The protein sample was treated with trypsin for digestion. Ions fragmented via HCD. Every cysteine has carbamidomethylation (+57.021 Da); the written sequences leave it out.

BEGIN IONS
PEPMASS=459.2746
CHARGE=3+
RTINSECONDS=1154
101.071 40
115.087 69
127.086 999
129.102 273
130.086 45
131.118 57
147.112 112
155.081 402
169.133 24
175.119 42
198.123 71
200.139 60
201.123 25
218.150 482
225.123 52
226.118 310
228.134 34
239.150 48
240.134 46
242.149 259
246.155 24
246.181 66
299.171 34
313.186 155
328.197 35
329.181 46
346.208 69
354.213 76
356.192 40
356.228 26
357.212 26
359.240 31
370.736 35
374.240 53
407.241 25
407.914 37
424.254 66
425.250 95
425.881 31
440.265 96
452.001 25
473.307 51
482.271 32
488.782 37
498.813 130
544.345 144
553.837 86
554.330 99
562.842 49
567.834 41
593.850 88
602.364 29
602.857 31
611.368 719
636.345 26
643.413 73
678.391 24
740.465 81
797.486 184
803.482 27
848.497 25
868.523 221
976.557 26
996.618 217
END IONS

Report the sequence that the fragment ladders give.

With m/z 459.2746 and charge 3+, the precursor has a neutral mass of 1374.802 Da.

y ladder, starting at 19.018 for water plus a proton, read from the C-terminus:
y1 147.112: +128.094 = K
y2 246.181: +99.069 = V
y3 374.240: +128.059 = Q
y4 473.307: +99.067 = V
y5 544.345: +71.038 = A
y6 643.413: +99.068 = V
y7 740.465: +97.052 = P
y8 797.486: +57.021 = G
y9 868.523: +71.037 = A
y10 996.618: +128.095 = K
Subtract the last y ion from the whole peptide (MH+): 379.19 = a gap (residues unknown)

Take a proton (1.007) as the start and read the b series from the N-terminus:
b2 155.081: +154.074 = a gap consistent with G + P
b 636.345: +481.264 = a gap (residues unknown)

Given the precursor mass, the b ion at 155.081 and the y ion at 996.618 break bonds that are 225.12 apart: a gap consistent with P + Q

Result: <154.074><225.12>KAGPVAVQVK, incomplete where a mass is shown.

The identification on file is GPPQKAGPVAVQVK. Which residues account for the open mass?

154.074 Da is GP, whose residues add up to 154.074.
225.12 Da is PQ, whose residues add up to 225.111.
The whole peptide comes to 1374.798 Da, against 1374.802 measured.

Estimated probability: 99%
Assigned peaks:
ion	m/z
a2+	127.086
y12++	611.368
b2+	155.081
int PQ	226.118
y1-H2O+	129.102
y9+	868.523
y10+	996.618
y8+	797.486
y5+	544.345
y10++	498.813
y1+	147.112
y11-NH3++	554.330
y13+++	440.265
int PQKA	425.250
y7+	740.465
int PQK	354.213
y6+	643.413
int PQ-CO	198.123
y2+	246.181
int KA	200.139
y3+	374.240
y4+	473.307
y11++	562.842
y1-NH3+	130.086
imm(Q)	101.071
y12+++	407.914
int QKA	328.197
y7++	370.736
int VQ	228.134
int AVQ	299.171
int PQKAG	482.271
y12-NH3++	602.857
y3-NH3+	357.212
y3-H2O+	356.228
b7+	636.345